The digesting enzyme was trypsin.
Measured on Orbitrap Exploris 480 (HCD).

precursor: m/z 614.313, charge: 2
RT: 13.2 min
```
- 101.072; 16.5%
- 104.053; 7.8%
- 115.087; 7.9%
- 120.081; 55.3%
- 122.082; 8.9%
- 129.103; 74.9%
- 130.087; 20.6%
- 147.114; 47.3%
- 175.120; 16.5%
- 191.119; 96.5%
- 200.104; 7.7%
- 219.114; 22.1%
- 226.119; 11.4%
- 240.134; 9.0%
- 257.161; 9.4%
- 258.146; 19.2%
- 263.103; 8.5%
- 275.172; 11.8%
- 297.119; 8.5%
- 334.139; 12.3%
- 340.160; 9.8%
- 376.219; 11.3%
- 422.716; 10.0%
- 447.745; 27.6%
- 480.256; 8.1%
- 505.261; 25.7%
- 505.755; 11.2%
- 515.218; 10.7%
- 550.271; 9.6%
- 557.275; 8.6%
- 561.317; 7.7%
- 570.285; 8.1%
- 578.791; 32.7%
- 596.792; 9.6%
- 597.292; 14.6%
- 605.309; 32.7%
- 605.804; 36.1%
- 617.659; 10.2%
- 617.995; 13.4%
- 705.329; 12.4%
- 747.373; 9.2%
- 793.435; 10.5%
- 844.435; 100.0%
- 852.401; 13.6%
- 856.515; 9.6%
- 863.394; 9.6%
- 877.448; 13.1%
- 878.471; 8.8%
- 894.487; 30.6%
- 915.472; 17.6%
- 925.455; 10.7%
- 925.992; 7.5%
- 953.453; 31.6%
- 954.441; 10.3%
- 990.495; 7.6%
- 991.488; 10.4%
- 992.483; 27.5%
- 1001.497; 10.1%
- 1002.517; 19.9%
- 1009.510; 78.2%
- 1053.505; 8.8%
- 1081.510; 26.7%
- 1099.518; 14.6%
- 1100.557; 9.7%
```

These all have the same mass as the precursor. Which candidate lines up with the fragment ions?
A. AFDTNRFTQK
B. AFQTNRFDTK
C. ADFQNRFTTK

Best fit: A
Compare the matched b and y ions: 15 for A, 6 for B and 6 for C.

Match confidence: 0.99
Fragment matches:
147.11 y1
275.17 y2
376.22 y3
793.44 y6
894.49 y7
447.75 y7 2+
1009.51 y8
505.26 y8 2+
578.79 y9 2+
219.11 b2
334.14 b3
705.33 b6
852.40 b7
953.45 b8
1081.51 b9
129.10 y1-H2O
130.09 y1-NH3
257.16 y2-H2O
258.15 y2-NH3
877.45 y7-NH3
991.49 y8-H2O
992.48 y8-NH3
570.29 y9-NH3 2+
191.12 a2
925.46 a8
605.31 precursor-H2O 2+
605.80 precursor-NH3 2+
263.10 internal FD
101.07 Q immonium
120.08 F immonium